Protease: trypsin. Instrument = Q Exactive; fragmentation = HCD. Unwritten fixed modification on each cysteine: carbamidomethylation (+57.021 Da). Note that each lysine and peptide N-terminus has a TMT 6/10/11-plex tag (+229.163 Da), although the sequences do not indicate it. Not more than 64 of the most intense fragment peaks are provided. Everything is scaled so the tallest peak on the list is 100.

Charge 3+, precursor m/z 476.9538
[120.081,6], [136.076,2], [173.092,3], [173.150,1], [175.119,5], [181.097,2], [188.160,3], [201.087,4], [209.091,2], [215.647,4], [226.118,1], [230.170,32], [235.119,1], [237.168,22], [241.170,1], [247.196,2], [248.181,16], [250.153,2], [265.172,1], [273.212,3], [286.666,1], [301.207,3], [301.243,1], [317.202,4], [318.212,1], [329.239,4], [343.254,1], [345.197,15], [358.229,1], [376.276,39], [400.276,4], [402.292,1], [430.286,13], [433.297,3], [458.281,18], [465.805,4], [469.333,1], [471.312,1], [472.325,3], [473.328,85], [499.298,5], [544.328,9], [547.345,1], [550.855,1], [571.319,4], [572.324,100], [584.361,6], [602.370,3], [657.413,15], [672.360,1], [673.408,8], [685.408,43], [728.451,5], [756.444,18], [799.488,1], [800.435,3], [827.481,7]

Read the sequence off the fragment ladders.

Precursor m/z = 476.9538, charge = 3+, neutral mass = 1427.840 Da.

Series: y; read from: C-terminus; start: water plus a proton (19.018):
y1 376.276: +357.258 = K(+229.16)
y2 473.328: +97.052 = P
y3 602.370: +129.042 = E
y4 673.408: +71.038 = A
MH+ exceeds the last y ion by 755.44, corresponding to a stretch that the mass alone does not identify

Here is the b series, read from the N-terminus and starting from a proton (1.007):
b1 345.197: +344.190 = D with the terminal +229.16
b2 458.281: +113.084 = L/I
b3 572.324: +114.043 = N
b4 685.408: +113.084 = L/I
b5 756.444: +71.036 = A
b6 827.481: +71.037 = A
MH+ - H2O - last b ion: 583.36 = a stretch that the mass alone does not identify

Result: DINLAAEPK, 1427.839 Da (calculated). These steps cannot tell L from I.

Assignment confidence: 99%
What each peak is:
- y1, 376.276
- y2, 473.328
- y2(2+), 237.168
- y3, 602.370
- y4, 673.408
- b1, 345.197
- b2, 458.281
- b3, 572.324
- b4, 685.408
- b5, 756.444
- b6, 827.481
- y3-18, 584.361
- a1, 317.202
- a2, 430.286
- a3, 544.328
- a4, 657.413
- a5, 728.451
- a6, 799.488
- int. AE-28, 173.092
- int. AE, 201.087
- tag ion, 230.170